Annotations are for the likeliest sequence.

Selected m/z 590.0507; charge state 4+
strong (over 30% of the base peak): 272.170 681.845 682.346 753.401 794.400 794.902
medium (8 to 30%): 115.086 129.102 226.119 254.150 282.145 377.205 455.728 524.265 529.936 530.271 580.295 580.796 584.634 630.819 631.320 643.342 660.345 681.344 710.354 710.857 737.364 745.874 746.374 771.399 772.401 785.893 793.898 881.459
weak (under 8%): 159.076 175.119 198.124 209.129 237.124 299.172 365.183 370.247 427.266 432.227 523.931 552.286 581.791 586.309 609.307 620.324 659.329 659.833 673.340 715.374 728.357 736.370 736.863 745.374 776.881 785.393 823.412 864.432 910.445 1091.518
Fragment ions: y1 (175.119), y2 (272.170), y11 2+ (580.295), y12 2+ (630.819), y13 2+ (681.344), y14 2+ (745.374), y15 2+ (793.898), b4 (370.247), b6 (643.342), b7 (771.399), b21 3+ (728.357), y14-H2O 2+ (736.370), y14-NH3 2+ (736.863), b3-NH3 (254.150)
Best hit: KAAVSE[Carbamidomethyl]QPQTTGGSQATTREPR
Assignment confidence: 30%
Neutral mass: 2356.174 Da

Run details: Species of origin: Mus musculus. Sample details: material: keratinocytes; genotype: Cre-inducible TurboID-MAP3K1 transgenic. The digest was prepared with trypsin. Spectra were acquired by HCD fragmentation; the instrument was Orbitrap Eclipse.